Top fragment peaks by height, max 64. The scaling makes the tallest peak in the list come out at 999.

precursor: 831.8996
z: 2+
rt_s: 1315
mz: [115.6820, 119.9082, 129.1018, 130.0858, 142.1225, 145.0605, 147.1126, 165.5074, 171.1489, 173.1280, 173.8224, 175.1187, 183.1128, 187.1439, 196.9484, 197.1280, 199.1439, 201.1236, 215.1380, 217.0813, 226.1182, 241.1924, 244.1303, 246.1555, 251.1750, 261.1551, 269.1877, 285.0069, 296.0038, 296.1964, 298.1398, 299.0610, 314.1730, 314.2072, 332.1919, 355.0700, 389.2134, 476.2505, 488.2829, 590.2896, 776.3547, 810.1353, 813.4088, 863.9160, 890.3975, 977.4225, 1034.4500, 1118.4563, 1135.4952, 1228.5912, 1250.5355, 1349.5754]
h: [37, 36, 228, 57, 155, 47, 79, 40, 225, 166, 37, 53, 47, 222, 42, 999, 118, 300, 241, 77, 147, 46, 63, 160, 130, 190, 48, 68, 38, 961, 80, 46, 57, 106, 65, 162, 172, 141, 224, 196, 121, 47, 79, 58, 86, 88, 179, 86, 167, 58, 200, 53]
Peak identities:
| m/z | ion |
|---|---|
| 197.1280 | b_2-H2O |
| 296.1964 | b_3-H2O |
| 201.1236 | internal TV |
| 215.1380 | b_2 |
| 129.1018 | y_1-H2O |
| 171.1489 | internal VV-CO |
| 187.1439 | a_2 |
| 1250.5355 | y_13 |
| 590.2896 | y_6 |
| 261.1551 | y_2 |
| 1034.4500 | y_11 |
| 389.2134 | y_4 |
| 1135.4952 | y_12 |
| 173.1280 | internal TV-CO |
| 476.2505 | y_5 |
| 776.3547 | y_8 |
| 199.1439 | internal VV |
| 314.2072 | b_3 |
| 977.4225 | y_10 |
| 890.3975 | y_9 |
| 1118.4563 | y_12-NH3 |
| 147.1126 | y_1 |
| 217.0813 | internal DT |
| 332.1919 | y_3 |
| 244.1303 | y_2-NH3 |
| 130.0858 | y_1-NH3 |
| 314.1730 | internal VVD |
| 1349.5754 | y_14 |
| 145.0605 | internal GS |
| 183.1128 | internal TV-H2O |
Sequences that fit: {"ITVVDTGSNGENSGANK": "firm, 99%"}
Elemental formula: C66H111N21O29
Backbone bonds with an ion: 14 of 16
Source protein: SPFH domain / Band 7 family protein (BG04_2120, A0A0B6AC21)
Position in protein: 436-452
Taxon: Priestia megaterium
Neutral mass: 1661.785 Da

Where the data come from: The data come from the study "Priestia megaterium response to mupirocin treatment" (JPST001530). The sample derives from Priestia megaterium NBRC 15308 = ATCC 14581. The proteins had been digested by trypsin. MS/MS acquired on Q Exactive.